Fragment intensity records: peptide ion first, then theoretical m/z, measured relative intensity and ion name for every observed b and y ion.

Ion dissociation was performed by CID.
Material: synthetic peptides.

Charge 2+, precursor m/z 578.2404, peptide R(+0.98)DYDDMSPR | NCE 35
> (175.119 30) y1
> (272.172 639) y2
> (273.119 100) b2
> (359.204 999) y3
> (360.653 100) y6(2+)
> (436.183 60) b3
> (442.184 150) y7(2+)
> (442.658 20) b7(2+)
> (490.244 470) y4
> (491.185 90) b8(2+)
> (499.698 60) y8(2+)
> (551.210 80) b4
> (605.271 400) y5
> (666.237 90) b5
> (720.298 400) y6
> (797.277 40) b6
> (883.361 420) y7
> (884.309 180) b7
> (981.362 20) b8
> (998.388 120) y8

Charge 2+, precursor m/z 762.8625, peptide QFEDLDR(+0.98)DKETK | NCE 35
> (248.160 310) y2
> (377.203 290) y3
> (389.209 50) y6(2+)
> (405.177 30) b3
> (453.204 90) b7(2+)
> (503.264 789) y8(2+)
> (505.298 370) y4
> (510.717 30) b8(2+)
> (520.204 260) b4
> (560.778 70) y9(2+)
> (620.325 669) y5
> (625.299 110) y10(2+)
> (633.288 330) b5
> (639.286 200) b10(2+)
> (689.810 460) b11(2+)
> (698.833 999) y11(2+)
> (748.315 410) b6
> (777.410 460) y6
> (892.437 200) y7
> (905.400 40) b7
> (1005.521 220) y8
> (1020.427 200) b8
> (1120.548 150) y9
> (1148.522 70) b9
> (1249.591 240) y10
> (1277.564 160) b10
> (1378.612 100) b11
> (1396.659 30) y11

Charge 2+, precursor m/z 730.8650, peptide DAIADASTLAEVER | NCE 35
> (300.155 80) b3
> (304.162 60) y2
> (371.193 999) b4
> (403.230 100) y3
> (409.224 20) y7(2+)
> (452.740 310) y8(2+)
> (486.219 130) b5
> (488.259 100) y9(2+)
> (532.273 220) y4
> (545.772 10) y10(2+)
> (557.257 130) b6
> (581.291 599) y11(2+)
> (603.310 370) y5
> (637.833 90) y12(2+)
> (644.289 150) b7
> (673.352 70) y13(2+)
> (716.394 250) y6
> (745.336 50) b8
> (817.441 170) y7
> (858.420 230) b9
> (904.473 170) y8
> (929.457 200) b10
> (975.511 120) y9
> (1058.500 150) b11
> (1090.537 90) y10
> (1157.568 150) b12
> (1161.575 240) y11
> (1286.611 110) b13

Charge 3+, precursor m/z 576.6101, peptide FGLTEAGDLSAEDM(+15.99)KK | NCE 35
> (205.097 90) b2
> (318.181 80) b3
> (369.179 10) y6(2+)
> (412.695 20) y7(2+)
> (419.229 60) b4
> (422.243 20) y3
> (469.237 70) y8(2+)
> (526.750 30) y9(2+)
> (537.270 20) y4
> (548.271 60) b5
> (555.261 210) y10(2+)
> (590.779 260) y11(2+)
> (619.309 40) b6
> (655.301 509) y12(2+)
> (666.313 30) y5
> (676.330 20) b7
> (705.824 999) y13(2+)
> (737.350 20) y6
> (762.367 689) y14(2+)
> (791.357 639) b8
> (824.382 30) y7
> (937.466 10) y8

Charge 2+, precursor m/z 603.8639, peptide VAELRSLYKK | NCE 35
> (275.208 60) y2
> (300.155 30) b3
> (385.232 10) b7(2+)
> (413.239 10) b4
> (438.271 60) y3
> (454.290 300) y7(2+)
> (518.811 70) y8(2+)
> (530.811 40) b9(2+)
> (551.355 20) y4
> (554.330 80) y9(2+)
> (569.341 70) b5
> (638.387 50) y5
> (656.373 40) b6
> (769.457 290) b7
> (794.488 50) y6
> (907.572 50) y7
> (932.520 829) b8
> (1036.615 60) y8
> (1060.615 999) b9
> (1107.652 10) y9

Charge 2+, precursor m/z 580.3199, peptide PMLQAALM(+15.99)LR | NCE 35
> (175.119 10) y1
> (229.101 370) b2
> (288.203 90) y2
> (342.185 230) b3
> (345.702 20) y6(2+)
> (409.731 30) y7(2+)
> (435.238 170) y3
> (466.273 170) y8(2+)
> (470.243 230) b4
> (531.794 120) y9(2+)
> (541.280 240) b5
> (548.323 999) y4
> (612.317 210) b6
> (619.360 559) y5
> (690.397 639) y6
> (725.401 110) b7
> (818.455 679) y7
> (872.437 50) b8
> (931.539 689) y8
> (985.521 60) b9
> (1062.580 60) y9

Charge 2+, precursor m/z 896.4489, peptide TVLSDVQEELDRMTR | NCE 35
> (276.167 10) y2
> (401.239 10) b4
> (407.207 210) y3
> (460.735 30) y7(2+)
> (516.266 40) b5
> (525.256 10) y8(2+)
> (563.308 769) y4
> (589.285 10) y9(2+)
> (615.335 80) b6
> (638.819 999) y10(2+)
> (678.335 20) y5
> (693.349 10) b12(2+)
> (696.333 60) y11(2+)
> (739.849 70) y12(2+)
> (743.393 20) b7
> (791.419 70) y6
> (796.391 120) y13(2+)
> (845.925 40) y14(2+)
> (872.436 40) b8
> (920.462 70) y7
> (1001.479 60) b9
> (1049.504 20) y8
> (1114.563 20) b10
> (1177.563 30) y9
> (1229.590 140) b11
> (1385.691 20) b12
> (1516.731 10) b13
> (1617.779 90) b14

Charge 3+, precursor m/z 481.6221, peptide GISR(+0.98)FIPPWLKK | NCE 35
> (171.113 20) b2
> (258.145 70) b3
> (275.208 20) y2
> (287.689 10) y4(2+)
> (338.195 20) b6(2+)
> (384.742 999) y6(2+)
> (386.721 40) b7(2+)
> (388.292 20) y3
> (415.230 40) b4
> (435.248 30) b8(2+)
> (441.284 20) y7(2+)
> (514.818 400) y8(2+)
> (562.298 90) b5
> (574.371 20) y4
> (584.829 190) b10(2+)
> (593.361 330) y9(2+)
> (636.877 150) y10(2+)
> (648.877 50) b11(2+)
> (671.424 230) y5
> (675.382 190) b6
> (693.419 40) y11(2+)
> (768.477 250) y6

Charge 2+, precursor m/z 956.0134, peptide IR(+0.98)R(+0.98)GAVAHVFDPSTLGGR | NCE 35
> (687.378 999) y7
> (742.386 80) y15(2+)
> (802.405 40) y8
> (820.929 70) y16(2+)
> (863.485 20) b8
> (949.474 40) y9
> (1048.542 70) y10
> (1109.621 20) b10
> (1185.601 120) y11
> (1224.648 300) b11
> (1256.638 90) y12
> (1355.707 20) y13
> (1483.765 110) y15
> (1640.850 10) y16

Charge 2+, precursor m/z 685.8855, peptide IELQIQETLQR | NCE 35
> (243.134 260) b2
> (303.178 160) y2
> (323.680 30) y5(2+)
> (356.218 130) b3
> (387.709 50) y6(2+)
> (416.262 290) y3
> (444.251 90) y7(2+)
> (484.277 210) b4
> (508.280 110) y8(2+)
> (517.309 549) y4
> (564.822 939) y9(2+)
> (597.361 430) b5
> (629.344 210) y10(2+)
> (646.352 699) y5
> (725.419 210) b6
> (774.410 999) y6
> (854.462 300) b7
> (887.495 779) y7
> (955.509 280) b8
> (1015.553 300) y8
> (1068.594 170) b9
> (1128.637 340) y9
> (1196.652 180) b10

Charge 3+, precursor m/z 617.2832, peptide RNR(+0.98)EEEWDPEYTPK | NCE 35
> (244.166 70) y2
> (271.151 30) b2
> (279.143 20) b4(2+)
> (319.163 20) y5(2+)
> (343.664 30) b5(2+)
> (345.213 70) y3
> (367.690 519) y6(2+)
> (408.186 70) b6(2+)
> (425.203 140) y7(2+)
> (428.236 10) b3
> (501.225 150) b7(2+)
> (508.277 100) y4
> (518.243 170) y8(2+)
> (557.279 100) b4
> (558.739 799) b8(2+)
> (582.764 70) y9(2+)
> (607.265 120) b9(2+)
> (637.319 60) y5
> (647.285 20) y10(2+)
> (671.787 70) b10(2+)
> (686.322 90) b5
> (734.372 999) y6
> (753.318 70) b11(2+)
> (790.349 90) y12(2+)
> (803.842 80) b12(2+)
> (815.364 220) b6
> (847.371 30) y13(2+)
> (849.399 320) y7
> (852.368 20) b13(2+)
> (1001.444 40) b7
> (1035.478 60) y8
> (1116.470 140) b8
> (1164.521 10) y9

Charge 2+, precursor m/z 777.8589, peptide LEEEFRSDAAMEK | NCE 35
> (243.134 10) b2
> (276.155 80) y2
> (332.652 20) y6(2+)
> (402.698 50) b6(2+)
> (407.196 190) y3
> (454.219 10) y8(2+)
> (478.233 60) y4
> (501.219 20) b4
> (503.727 20) b8(2+)
> (527.753 130) y9(2+)
> (539.246 40) b9(2+)
> (549.270 819) y5
> (592.274 250) y10(2+)
> (640.285 30) b11(2+)
> (648.288 130) b5
> (656.796 529) y11(2+)
> (664.297 450) y6
> (704.806 70) b12(2+)
> (721.317 300) y12(2+)
> (751.329 300) y7
> (804.389 140) b6
> (891.421 80) b7
> (907.430 90) y8
> (1006.448 999) b8
> (1054.499 170) y9
> (1077.485 140) b9
> (1148.522 320) b10
> (1279.562 709) b11
> (1312.584 110) y11
> (1408.605 460) b12